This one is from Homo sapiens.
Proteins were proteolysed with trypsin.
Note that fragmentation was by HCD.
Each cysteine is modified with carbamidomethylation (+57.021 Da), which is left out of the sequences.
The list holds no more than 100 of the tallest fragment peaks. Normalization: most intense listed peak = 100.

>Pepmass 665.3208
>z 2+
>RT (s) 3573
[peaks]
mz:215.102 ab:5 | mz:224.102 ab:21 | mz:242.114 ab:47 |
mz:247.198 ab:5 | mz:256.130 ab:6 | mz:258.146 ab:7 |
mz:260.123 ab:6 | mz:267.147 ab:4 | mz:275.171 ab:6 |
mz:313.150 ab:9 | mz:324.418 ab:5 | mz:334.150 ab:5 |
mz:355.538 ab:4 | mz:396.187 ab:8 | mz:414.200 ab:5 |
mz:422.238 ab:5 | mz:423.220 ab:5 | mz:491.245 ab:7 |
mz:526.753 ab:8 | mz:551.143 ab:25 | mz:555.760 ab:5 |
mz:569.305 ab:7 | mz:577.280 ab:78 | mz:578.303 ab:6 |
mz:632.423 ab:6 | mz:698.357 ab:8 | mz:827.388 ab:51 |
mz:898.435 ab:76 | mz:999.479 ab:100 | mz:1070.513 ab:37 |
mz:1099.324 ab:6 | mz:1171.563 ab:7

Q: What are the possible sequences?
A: ASTATAEQ[+0.9840]FFQK
Confidence in the match: confident
Runners-up: nothing close

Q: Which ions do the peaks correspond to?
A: y8 (999.479), y10-H2O 2+ (577.280), y7 (898.435), y6 (827.388), b3-H2O (242.114), y9 (1070.513), b4-H2O (313.150), y5 (698.357), y9-H2O 2+ (526.753), y2-NH3 (258.146), y4 (569.305), y10 (1171.563), y2 (275.171), b3 (260.123), y6 2+ (414.200), y3 (422.238)

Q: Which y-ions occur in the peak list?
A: y2, y3, y4, y5, y6, y7, y8, y9 and y10.